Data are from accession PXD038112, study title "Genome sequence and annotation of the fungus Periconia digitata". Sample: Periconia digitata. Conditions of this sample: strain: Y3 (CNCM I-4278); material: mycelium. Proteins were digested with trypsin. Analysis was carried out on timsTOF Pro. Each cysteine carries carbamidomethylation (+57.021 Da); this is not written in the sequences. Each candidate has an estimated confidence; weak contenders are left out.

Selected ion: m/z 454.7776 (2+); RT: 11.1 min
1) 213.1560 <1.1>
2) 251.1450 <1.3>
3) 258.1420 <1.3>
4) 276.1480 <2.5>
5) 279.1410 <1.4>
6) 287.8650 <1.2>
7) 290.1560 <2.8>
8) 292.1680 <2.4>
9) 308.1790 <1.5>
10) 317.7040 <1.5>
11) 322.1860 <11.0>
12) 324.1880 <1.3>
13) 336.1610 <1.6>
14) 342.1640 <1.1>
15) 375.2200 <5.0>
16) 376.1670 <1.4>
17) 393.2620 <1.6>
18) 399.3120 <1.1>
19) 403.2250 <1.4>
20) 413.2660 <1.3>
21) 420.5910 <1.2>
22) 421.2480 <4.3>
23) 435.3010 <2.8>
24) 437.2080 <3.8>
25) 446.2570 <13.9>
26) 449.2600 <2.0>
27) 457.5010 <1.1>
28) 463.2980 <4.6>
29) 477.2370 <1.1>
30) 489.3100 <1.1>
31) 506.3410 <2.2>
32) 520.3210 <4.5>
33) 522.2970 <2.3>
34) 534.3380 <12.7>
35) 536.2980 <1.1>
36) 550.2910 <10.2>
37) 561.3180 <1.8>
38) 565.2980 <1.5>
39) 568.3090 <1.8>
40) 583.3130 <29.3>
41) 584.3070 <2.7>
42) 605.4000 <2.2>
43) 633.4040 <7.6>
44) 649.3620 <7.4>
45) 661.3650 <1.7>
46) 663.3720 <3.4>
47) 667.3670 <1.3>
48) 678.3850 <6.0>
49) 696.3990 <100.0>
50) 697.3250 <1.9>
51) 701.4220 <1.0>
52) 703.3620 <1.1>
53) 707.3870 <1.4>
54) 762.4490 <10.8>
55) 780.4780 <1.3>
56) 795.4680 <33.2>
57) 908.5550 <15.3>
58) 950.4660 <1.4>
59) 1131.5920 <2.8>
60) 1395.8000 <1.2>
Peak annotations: 276.1480 (y2 +EK), 375.2200 (y3 +V), 446.2570 (y4 +A), 583.3130 (y5 +H), 292.1680 (y5^2+), 696.3990 (y6 +L), 795.4680 (y7 +V), 213.1560 (b2 +LV), 463.2980 (b4 +LH), 534.3380 (b5 +A), 633.4040 (b6 +V), 762.4490 (b7 +E), 258.1420 (y2-H2O), 565.2980 (y5-H2O), 678.3850 (y6-H2O), 506.3410 (a5), 908.5550 (parent), 322.1860 (LHA internal), 437.2080 (HAVE internal)
Likeliest peptide: LVLHAVEK (99%)
Modified residues: none
Theoretical neutral mass: 907.5491 Da
Mass error: -9.3 ppm
Intensity explained: 75%
Backbone bonds with an ion: 7 of 7
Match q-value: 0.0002
Protein match: Uncharacterized protein (PDIGIT_LOCUS10910, A0A9W4UKS9)
Position in protein: 326-333
Organism: Periconia digitata
Observed mass: 907.541 Da